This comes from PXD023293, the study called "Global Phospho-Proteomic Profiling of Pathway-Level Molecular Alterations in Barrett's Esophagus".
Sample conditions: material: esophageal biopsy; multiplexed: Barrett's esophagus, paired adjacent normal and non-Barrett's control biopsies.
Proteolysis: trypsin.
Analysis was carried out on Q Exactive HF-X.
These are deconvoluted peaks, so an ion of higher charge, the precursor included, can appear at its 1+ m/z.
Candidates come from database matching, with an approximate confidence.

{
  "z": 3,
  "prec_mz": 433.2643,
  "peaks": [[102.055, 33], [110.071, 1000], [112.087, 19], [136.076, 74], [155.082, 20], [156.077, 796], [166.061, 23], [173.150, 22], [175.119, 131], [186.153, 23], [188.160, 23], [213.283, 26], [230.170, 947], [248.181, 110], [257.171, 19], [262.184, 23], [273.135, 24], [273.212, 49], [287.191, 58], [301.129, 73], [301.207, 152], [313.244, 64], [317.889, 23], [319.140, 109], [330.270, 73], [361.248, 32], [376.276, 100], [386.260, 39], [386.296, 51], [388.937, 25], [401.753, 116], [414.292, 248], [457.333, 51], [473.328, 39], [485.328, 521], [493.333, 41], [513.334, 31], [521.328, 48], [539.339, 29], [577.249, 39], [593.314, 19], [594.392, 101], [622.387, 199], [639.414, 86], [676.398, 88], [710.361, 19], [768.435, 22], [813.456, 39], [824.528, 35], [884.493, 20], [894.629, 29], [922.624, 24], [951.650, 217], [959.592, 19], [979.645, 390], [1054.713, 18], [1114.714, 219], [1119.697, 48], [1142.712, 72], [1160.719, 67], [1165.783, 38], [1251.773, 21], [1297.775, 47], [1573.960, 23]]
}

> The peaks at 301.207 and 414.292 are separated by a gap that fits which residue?
Peak-to-peak difference 113.085; matches leucine or isoleucine (L/I), residue mass 113.084.

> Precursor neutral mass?
In daltons, 1296.771, from (m/z − 1.00728) × 3.

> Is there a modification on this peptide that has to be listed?
Yes, it carries a TMT 6/10/11-plex tag on the N-terminus and a TMT 6/10/11-plex tag on K5.

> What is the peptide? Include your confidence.
[TMT6plex]-ALAHK[TMT6plex]YH
Probability: 0.99
Lower-ranked matches: nothing close

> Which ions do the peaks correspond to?
156.077 → y1
319.140 → y2
676.398 → y3
813.456 → y4
884.493 → y5
301.207 → b1
414.292 → b2
485.328 → b3
622.387 → b4
979.645 → b5
1142.712 → b6
301.129 → y2-H2O
273.212 → a1
386.296 → a2
457.333 → a3
594.392 → a4
951.650 → a5
1114.714 → a6
1297.775 → precursor
493.333 → int K[TMT6plex]Y-CO
521.328 → int K[TMT6plex]Y
110.071 → imm(H)
136.076 → imm(Y)
230.170 → tag ion

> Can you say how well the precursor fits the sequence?
Compared with the calculated m/z (433.2642), the error amounts to +0.2 ppm.

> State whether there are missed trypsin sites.
1, C-terminal to K5.